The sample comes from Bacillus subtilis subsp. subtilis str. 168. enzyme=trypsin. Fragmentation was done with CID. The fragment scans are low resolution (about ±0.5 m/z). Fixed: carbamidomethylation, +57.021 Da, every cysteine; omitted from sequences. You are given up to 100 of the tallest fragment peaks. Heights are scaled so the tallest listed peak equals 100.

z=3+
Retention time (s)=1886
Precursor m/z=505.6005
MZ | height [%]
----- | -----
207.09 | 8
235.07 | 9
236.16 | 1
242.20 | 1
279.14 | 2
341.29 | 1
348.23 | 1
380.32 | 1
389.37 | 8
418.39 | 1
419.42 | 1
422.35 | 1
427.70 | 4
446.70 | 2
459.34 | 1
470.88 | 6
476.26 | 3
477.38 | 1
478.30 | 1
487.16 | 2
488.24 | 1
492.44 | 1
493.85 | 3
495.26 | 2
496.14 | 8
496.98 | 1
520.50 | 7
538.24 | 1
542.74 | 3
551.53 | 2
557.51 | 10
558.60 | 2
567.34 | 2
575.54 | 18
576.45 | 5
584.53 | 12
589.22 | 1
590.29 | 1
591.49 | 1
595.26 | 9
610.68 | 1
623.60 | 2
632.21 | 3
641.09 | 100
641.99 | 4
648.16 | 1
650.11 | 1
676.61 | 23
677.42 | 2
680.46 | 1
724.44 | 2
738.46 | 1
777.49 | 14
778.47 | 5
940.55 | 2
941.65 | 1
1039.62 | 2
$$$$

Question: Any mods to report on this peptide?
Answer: None to report.

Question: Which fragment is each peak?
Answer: y4 = 551.53, y6 = 777.49, y6++ = 389.37, y7++ = 470.88, y8++ = 520.50, y9++ = 584.53, y10++ = 641.09, y10+++ = 427.70, y11++ = 676.61, b2 = 235.07, b4 = 476.26, b5-H2O = 557.51, a2 = 207.09, b5 or y9-H2O++ = 575.54, b5-H2O isotope = 558.60, y6 isotope = 778.47

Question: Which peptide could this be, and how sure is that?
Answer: YALQVYPEEFKK (prob. 99%)

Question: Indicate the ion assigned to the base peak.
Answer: m/z: 641.09 | Ion: y10++ | Description: the last 10 residues (LQVYPEEFKK), charge 2+

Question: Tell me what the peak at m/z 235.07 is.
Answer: That's b2 at m/z 235.07, in other words the first 2 residues (YA), charge 1+.